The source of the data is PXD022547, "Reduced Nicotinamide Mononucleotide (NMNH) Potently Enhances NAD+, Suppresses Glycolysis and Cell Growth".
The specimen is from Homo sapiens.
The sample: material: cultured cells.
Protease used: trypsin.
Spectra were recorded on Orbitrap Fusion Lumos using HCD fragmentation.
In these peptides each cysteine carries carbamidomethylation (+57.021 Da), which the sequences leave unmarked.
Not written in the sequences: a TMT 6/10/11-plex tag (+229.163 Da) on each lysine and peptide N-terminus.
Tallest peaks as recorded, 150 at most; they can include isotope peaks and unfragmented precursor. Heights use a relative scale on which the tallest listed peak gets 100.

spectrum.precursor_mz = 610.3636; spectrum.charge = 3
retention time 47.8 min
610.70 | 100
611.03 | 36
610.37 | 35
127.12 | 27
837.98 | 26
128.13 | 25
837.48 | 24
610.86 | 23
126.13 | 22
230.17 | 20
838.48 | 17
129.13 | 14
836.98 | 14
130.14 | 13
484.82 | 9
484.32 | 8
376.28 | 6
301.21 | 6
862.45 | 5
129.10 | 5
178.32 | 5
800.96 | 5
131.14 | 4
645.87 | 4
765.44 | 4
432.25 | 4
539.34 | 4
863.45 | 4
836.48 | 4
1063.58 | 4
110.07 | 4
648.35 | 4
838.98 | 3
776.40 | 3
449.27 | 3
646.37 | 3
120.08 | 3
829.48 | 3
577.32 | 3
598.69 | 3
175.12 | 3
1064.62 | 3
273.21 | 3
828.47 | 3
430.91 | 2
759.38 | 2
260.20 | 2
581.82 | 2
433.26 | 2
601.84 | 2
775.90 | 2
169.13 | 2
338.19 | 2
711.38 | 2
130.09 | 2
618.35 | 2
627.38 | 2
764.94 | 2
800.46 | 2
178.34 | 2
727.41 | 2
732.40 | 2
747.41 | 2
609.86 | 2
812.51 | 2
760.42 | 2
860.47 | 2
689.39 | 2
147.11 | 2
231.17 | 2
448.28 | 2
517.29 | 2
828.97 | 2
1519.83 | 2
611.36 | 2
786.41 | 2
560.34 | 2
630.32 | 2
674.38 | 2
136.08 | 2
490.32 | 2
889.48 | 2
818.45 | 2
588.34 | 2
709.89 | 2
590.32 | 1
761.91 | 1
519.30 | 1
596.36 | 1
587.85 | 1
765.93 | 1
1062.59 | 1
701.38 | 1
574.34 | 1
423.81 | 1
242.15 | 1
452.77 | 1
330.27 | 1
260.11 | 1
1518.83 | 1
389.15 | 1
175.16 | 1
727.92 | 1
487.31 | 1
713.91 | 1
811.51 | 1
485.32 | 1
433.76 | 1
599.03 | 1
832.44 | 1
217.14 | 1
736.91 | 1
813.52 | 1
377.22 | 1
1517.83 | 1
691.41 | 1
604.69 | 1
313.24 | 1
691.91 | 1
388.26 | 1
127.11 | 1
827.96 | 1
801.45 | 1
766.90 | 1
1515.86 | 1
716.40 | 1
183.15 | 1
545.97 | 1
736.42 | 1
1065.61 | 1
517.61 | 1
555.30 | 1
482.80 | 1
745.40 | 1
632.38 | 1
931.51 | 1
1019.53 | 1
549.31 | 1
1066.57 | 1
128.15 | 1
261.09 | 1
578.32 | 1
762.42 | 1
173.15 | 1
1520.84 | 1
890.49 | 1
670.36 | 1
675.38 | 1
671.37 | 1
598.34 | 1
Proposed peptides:
1. AFEAVDKAYK [0.99]
Matched intensity: 31%
Backbone bonds with an ion: 8 of 9
From protein: DnaJ homolog subfamily C member 8 (DNAJC8, O75937)
Residues: 99-108
Taxon: Homo sapiens
Observed mass: 1828.069 Da
Annotation: 127.12 is reporter; 128.13 is reporter; 126.13 is reporter; 230.17 is intact tag; 129.13 is reporter; 130.14 is reporter; 484.82 is y4^2+ iso1; 484.32 is y4^2+; 376.28 is y1; 301.21 is b1; 862.45 is b6; 131.14 is reporter; 645.87 is b8^2+; 539.34 is y2; 863.45 is b6 iso1; 648.35 is b4; 646.37 is b8^2+ iso1; 120.08 is imm F; 577.32 is b3; 273.21 is a1; 601.84 is b7-NH3^2+; 764.94 is y9^2+; 727.41 is b9^2+; 747.41 is b5; 231.17 is intact tag iso1; 448.28 is b2; 136.08 is imm Y; 485.32 is y4^2+ iso2; 691.41 is y8^2+; 604.69 is precursor-NH3^3+; 691.91 is y8^2+ iso1; 578.32 is b3 iso1